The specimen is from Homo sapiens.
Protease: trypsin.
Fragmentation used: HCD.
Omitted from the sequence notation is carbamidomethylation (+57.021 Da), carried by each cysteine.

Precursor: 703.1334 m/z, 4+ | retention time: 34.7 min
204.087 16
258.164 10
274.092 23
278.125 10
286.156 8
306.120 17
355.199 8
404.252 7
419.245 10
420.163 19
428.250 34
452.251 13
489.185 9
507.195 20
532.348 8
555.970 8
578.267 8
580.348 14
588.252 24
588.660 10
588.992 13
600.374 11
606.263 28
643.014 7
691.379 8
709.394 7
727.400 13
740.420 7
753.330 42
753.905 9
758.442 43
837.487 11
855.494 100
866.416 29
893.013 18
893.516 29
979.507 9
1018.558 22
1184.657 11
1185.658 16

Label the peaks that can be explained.
404.252 y3+
532.348 y4+
758.442 y6+
855.494 y7+
428.250 y7++
1018.558 y8+
306.120 b3+
420.163 b4+
507.195 b5+
606.263 b6+
753.330 b7+
866.416 b8+
979.507 b9+
753.905 b14++
258.164 y4-NH3++
837.487 y7-H2O+
419.245 y7-H2O++
489.185 b5-H2O+
588.252 b6-H2O+
278.125 a3+
578.267 a6+
286.156 internal VW
355.199 internal PEK
452.251 internal PPEK
580.348 internal PPEKK

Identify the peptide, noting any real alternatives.
[Gln->pyro-Glu]-QGHNSVFLIKGDKVWVYPPEKKEK
Estimated probability: 0.99
Runners-up: none close